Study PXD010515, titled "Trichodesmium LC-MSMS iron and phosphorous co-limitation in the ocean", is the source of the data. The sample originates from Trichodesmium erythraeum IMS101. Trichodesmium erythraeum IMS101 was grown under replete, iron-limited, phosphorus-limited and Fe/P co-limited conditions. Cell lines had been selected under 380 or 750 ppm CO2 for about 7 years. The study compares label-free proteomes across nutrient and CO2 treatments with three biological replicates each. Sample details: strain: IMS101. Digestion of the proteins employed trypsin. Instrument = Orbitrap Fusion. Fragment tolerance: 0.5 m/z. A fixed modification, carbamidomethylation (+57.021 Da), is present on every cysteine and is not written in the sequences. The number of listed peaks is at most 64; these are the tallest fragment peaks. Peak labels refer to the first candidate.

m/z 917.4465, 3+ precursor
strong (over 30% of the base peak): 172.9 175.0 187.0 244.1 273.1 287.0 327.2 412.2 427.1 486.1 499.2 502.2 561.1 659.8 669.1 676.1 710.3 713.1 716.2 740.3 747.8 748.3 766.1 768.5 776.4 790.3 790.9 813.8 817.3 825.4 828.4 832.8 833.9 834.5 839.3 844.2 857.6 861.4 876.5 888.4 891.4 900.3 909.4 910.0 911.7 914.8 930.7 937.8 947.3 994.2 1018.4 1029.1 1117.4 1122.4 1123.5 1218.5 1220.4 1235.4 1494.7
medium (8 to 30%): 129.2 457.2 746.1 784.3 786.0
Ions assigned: y2 244.1; y4 412.2; y5 499.2; y11 1122.4; y14++ 740.3; y23+++ 784.3; b2 172.9; b3 287.0; b18++ 900.3; b24++ 1218.5; y1-H2O 129.2; precursor-H2O+++ 911.7
ID: DGNITGNVLGDESNIEGNITTHSPAPK (fairly high)
Modified residues: none
Theoretical neutral mass: 2749.3155 Da
Mass error: +0.8 ppm
Explained intensity: 18%
Bonds covered: 10 of 26
Protein: non-specific serine/threonine protein kinase (Tery_3798, Q10Y31)
Protein positions: 945-971
Protein's organism: Trichodesmium erythraeum
Precursor neutral mass: 2749.318 Da